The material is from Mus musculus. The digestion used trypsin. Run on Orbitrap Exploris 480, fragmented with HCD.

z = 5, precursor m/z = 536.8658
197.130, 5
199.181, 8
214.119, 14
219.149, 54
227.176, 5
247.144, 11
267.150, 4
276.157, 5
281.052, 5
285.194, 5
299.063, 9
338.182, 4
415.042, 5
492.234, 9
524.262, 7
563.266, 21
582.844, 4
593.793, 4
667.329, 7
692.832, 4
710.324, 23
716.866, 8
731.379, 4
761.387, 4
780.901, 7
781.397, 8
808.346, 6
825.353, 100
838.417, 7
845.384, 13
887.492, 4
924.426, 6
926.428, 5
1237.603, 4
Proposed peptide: AAAVPVEFKEHHLSEVQNMASEEK
Estimated probability: 60%
Observed mass: 2679.293 Da
Explained peaks:
214.119 b3+
276.157 y2+
492.234 y4+
563.266 y5+
808.346 y7+